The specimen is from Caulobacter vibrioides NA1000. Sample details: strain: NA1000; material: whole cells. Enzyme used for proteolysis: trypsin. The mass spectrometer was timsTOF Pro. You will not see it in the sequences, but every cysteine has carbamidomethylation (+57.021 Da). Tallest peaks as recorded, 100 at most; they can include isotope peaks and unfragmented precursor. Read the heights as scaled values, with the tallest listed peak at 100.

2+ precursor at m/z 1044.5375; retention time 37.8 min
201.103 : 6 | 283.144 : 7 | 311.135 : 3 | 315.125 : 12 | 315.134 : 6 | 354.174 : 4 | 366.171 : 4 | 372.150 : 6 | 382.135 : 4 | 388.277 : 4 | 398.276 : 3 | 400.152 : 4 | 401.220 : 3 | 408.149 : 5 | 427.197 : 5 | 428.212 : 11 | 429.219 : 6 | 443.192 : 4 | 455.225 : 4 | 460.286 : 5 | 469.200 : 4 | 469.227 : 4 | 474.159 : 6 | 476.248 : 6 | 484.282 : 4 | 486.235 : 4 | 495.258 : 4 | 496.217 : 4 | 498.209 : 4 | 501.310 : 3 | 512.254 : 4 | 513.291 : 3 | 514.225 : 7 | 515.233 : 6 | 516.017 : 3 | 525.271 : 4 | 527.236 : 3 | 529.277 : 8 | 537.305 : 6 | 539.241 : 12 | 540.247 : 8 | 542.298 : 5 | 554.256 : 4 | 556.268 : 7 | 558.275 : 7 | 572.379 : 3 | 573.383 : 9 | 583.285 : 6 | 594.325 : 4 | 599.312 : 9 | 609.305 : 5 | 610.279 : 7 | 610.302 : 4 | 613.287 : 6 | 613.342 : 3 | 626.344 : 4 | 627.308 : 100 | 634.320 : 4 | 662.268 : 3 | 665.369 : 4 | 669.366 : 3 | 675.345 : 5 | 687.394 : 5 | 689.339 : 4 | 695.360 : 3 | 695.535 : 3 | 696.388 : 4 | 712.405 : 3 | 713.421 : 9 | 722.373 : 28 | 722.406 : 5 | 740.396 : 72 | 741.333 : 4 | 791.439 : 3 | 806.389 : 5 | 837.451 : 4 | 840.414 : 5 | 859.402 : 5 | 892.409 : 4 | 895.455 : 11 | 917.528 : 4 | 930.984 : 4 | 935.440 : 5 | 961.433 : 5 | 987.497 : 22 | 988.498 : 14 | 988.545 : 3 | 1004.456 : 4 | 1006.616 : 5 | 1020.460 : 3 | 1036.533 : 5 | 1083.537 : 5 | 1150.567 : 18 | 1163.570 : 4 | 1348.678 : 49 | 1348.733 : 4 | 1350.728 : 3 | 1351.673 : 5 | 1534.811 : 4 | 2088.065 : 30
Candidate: LDAQGAAIPTYGQDDIAGLAK
Probability correct: 0.90
Mods: none
Elemental formula: C91H146N24O32
Precursor error: +3.3 ppm
Intensity explained: 54%
Cleavages seen: 9 of 20
Organism: Caulobacter vibrioides
Order not fixed by the main ion series: L1-Q4, G5-A6, G12-D14, I16-K21
Ion assignments: [(372.150, "internal DAQG"), (428.212, "b4"), (429.219, "b4 isotope"), (539.241, "b6-NH3"), (540.247, "b6-NH3 isotope"), (556.268, "b6"), (572.379, "y6"), (599.312, "a7"), (609.305, "b7-H2O"), (610.279, "b7-NH3"), (610.302, "b7-H2O isotope"), (627.308, "b7"), (687.394, "y7"), (722.373, "b8-H2O"), (740.396, "b8"), (837.451, "b9"), (987.497, "y10"), (988.498, "y10 isotope"), (1083.537, "b11-H2O"), (1150.567, "y11"), (1348.678, "y13"), (2088.065, "precursor")]